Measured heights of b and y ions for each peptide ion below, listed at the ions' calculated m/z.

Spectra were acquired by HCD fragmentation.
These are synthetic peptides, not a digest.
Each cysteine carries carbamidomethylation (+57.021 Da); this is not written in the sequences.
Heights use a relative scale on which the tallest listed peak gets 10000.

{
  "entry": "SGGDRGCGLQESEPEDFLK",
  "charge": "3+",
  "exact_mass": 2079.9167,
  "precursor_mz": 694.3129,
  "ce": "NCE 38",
  "mz_values": [145.061,147.113,202.082,260.197,374.146,374.697,407.265,430.688,473.210,494.717,522.292,530.232,559.238,651.335,690.262,747.284,748.388,860.368,877.430,964.462,988.427,1093.505,1117.469,1221.563],
  "intensity_values": [1000,2400,200,1700,300,1700,2700,300,900,300,2100,300,300,1000,1700,8901,10000,8198,1200,2800,2300,1600,700,300],
  "ann": ["b2","y1","b3","y2","b8++","y6++","y3","b9++","b5","b10++","y4","b6","b11++","y5","b7","b8","y6","b9","y7","y8","b10","y9","b11","y10"]
}

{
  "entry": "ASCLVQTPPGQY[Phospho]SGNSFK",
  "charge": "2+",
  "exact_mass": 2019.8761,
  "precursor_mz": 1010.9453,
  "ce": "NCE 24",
  "mz_values": [294.181,319.107,432.191,531.260,631.266,659.318,745.819,760.366,882.339,1067.419,1164.472,1261.525,1362.573,1490.631],
  "intensity_values": [200,300,1400,1700,700,900,400,3401,200,1200,1100,10000,2000,200],
  "ann": ["y2","b3","b4","b5","y11++","b6","y13++","b7","y7","y9","y10","y11","y12","y13"]
}

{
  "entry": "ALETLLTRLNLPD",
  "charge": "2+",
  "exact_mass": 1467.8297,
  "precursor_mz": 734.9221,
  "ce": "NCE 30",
  "mz_values": [185.128,231.098,314.171,344.182,415.219,528.303,563.335,619.877,641.387,642.862,727.410,828.457,898.536,941.541,1011.620,1054.625,1125.663,1155.673,1238.747,1284.716],
  "intensity_values": [1600,10000,600,1100,800,500,300,200,100,300,600,1700,500,2500,500,1200,1600,1000,3799,500],
  "ann": ["b2","y2","b3","y3","b4","b5","b10++","b11++","b6","y11++","y6","y7","b8","y8","b9","y9","b10","y10","b11","y11"]
}

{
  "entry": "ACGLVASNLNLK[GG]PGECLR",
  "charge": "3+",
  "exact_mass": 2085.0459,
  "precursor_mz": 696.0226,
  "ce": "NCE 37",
  "mz_values": [175.119,232.075,288.203,289.096,366.179,402.181,448.234,487.248,501.249,577.276,634.298,731.350,956.474,973.488,1086.572,1200.615,1313.699,1427.742,1514.774,1585.812],
  "intensity_values": [1100,1100,200,2300,200,400,600,100,200,200,800,10000,200,1600,1000,1300,400,200,200,100],
  "ann": ["y1","b2","y2","b3","y6++","b4","y3","y7++","b5","y4","y5","y6","b17++","y7","y8","y9","y10","y11","y12","y13"]
}

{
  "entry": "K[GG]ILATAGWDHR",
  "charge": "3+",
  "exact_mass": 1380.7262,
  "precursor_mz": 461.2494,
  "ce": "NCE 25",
  "mz_values": [156.593,175.119,307.146,312.178,321.203,335.656,356.229,371.175,421.699,427.205,457.217,469.313,513.759,540.350,570.301,613.284,641.398,670.306,712.435,741.343,769.457,842.390,913.427],
  "intensity_values": [1300,1801,2800,5801,600,4700,2500,2700,2200,5098,3101,1600,10000,2600,1600,3201,2700,8999,1300,3401,2300,1899,1200],
  "ann": ["y2++","y1","y4++","y2","b5++","y5++","b2","y6++","y7++","y3","y8++","b3","y9++","b4","y10++","y4","b5","y5","b6","y6","b7","y7","y8"]
}

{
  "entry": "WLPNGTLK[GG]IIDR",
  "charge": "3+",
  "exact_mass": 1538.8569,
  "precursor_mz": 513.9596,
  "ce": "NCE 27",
  "mz_values": [175.119,290.146,300.171,379.730,403.230,436.272,515.306,516.314,572.328,620.854,677.396,758.452,871.536,1029.605,1143.648],
  "intensity_values": [300,300,1100,400,800,200,100,1200,300,10000,600,600,300,500,200],
  "ann": ["y1","y2","b2","y5++","y3","y6++","y8++","y4","y9++","y10++","y11++","y5","y6","y8","y9"]
}